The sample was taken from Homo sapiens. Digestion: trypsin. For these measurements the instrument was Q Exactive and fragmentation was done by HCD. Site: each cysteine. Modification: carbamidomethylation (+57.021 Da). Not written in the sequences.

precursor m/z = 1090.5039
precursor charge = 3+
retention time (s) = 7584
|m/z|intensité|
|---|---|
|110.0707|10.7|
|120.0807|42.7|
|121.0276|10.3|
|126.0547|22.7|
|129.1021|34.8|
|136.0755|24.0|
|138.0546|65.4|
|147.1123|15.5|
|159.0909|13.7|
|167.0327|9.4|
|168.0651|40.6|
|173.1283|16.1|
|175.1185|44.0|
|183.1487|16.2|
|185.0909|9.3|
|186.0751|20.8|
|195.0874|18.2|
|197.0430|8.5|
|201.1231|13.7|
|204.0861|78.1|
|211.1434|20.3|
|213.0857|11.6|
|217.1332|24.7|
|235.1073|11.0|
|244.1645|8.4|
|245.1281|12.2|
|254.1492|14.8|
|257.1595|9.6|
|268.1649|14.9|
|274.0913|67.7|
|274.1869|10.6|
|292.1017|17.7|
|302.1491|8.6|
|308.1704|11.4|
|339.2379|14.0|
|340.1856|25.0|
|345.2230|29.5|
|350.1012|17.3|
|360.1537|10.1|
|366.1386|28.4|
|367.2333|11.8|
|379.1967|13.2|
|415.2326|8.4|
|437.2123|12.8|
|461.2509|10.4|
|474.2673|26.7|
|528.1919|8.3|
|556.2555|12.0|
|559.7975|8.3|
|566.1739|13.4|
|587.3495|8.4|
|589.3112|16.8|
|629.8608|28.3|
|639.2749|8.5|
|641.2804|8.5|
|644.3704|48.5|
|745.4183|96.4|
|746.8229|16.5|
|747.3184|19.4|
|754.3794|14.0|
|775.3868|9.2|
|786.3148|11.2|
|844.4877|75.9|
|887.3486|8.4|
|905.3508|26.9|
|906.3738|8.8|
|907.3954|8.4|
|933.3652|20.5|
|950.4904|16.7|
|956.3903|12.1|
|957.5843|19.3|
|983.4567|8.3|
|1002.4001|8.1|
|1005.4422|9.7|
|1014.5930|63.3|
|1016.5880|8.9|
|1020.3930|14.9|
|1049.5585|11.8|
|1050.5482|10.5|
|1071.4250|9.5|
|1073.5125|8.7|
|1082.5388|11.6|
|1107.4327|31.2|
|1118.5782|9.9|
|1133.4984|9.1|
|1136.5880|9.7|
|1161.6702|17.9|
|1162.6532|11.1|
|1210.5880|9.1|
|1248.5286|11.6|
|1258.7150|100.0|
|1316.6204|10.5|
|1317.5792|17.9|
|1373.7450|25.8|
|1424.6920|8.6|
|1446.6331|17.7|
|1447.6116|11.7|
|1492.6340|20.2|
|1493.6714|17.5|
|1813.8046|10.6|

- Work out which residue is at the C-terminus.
  Residue: arginine (R).

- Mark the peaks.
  [(110.0707, "imm(H)"), (120.0807, "imm(F)"), (173.1283, "internal-VT-CO"), (175.1185, "y1+"), (183.1487, "internal-PL-CO"), (185.0909, "internal-SP"), (195.0874, "b2+"), (201.1231, "internal-VT"), (211.1434, "internal-PL"), (213.0857, "internal-DP"), (217.1332, "internal-PF-CO"), (235.1073, "internal-FS"), (245.1281, "internal-PF"), (257.1595, "y2-NH3+"), (274.1869, "y2+"), (302.1491, "internal-PFG"), (308.1704, "b3+"), (340.1856, "internal-PLE"), (345.2230, "y3+"), (350.1012, "internal-SDM[Oxidation]"), (360.1537, "internal-DPF"), (415.2326, "internal-PFGL"), (437.2123, "b4+"), (474.2673, "y4+"), (587.3495, "y5+"), (629.8608, "y12++"), (639.2749, "b6+"), (644.3704, "y6+"), (745.4183, "y7+"), (786.3148, "b7+"), (844.4877, "y8+"), (933.3652, "b8+"), (957.5843, "y9+"), (1002.4001, "b9-H2O+"), (1014.5930, "y10+"), (1020.3930, "b9+"), (1073.5125, "y20-NH3++"), (1107.4327, "b10+"), (1161.6702, "y11+"), (1258.7150, "y12+"), (1317.5792, "b12+"), (1373.7450, "y13+"), (1446.6331, "b13+")]

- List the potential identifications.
  GHLESDM[Oxidation]FSSPLETDSM[Oxidation]DPFGLVTGLEAVR
Conf.: confident
Other contenders: none found

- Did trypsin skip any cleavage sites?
  There are none.

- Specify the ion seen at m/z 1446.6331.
  m/z 1446.6331, ion b13+, the first 13 residues (GHLESDMFSSPLE), charge 1+.

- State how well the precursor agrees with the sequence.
  Calculation gives m/z 1090.5041, hence an error of -0.2 ppm.

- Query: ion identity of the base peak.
  The identity of the m/z 1258.7150 peak is y12+: the last 12 residues (PFGLVTGLEAVR), charge 1+.